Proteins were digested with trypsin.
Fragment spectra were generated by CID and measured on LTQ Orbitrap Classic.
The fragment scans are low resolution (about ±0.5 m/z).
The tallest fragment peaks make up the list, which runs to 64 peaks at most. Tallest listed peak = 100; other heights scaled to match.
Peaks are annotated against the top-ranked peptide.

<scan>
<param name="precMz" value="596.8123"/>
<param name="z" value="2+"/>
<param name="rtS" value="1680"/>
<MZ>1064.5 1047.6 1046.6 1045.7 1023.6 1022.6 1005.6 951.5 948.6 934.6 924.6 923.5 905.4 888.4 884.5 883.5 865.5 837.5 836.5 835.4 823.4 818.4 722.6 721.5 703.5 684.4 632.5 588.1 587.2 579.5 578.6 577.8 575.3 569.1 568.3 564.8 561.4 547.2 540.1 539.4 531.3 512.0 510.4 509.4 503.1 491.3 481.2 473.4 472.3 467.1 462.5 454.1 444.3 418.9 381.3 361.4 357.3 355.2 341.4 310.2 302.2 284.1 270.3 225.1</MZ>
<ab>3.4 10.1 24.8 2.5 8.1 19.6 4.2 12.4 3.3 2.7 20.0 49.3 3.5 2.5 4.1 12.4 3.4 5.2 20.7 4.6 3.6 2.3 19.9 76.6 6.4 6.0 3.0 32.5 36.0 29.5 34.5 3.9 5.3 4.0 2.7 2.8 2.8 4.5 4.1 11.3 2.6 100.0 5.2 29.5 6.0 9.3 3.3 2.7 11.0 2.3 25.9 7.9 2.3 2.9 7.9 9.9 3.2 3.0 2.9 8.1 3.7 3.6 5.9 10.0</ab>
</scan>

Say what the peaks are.
270.3 b3; 310.2 y2; 357.3 b4; 361.4 y6^2; 381.3 y3; 418.9 y7^2; 444.3 a5; 462.5 y8^2; 472.3 b5; 473.4 b5 13C; 509.4 y4; 510.4 y4 13C; 512.0 y9^2; 568.3 y10^2; 684.4 b7; 703.5 y6-18; 721.5 y6; 722.6 y6 13C; 818.4 y7-18; 836.5 y7; 837.5 y7 13C; 865.5 b9-18; 883.5 b9; 884.5 b9 13C; 905.4 y8-18; 923.5 y8; 924.6 y8 13C; 1005.6 y9-17; 1022.6 y9; 1023.6 y9 13C; 1046.6 b10; 1047.6 b10 13C

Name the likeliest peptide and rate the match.
GIVSDPDKAYK (prob. 99%)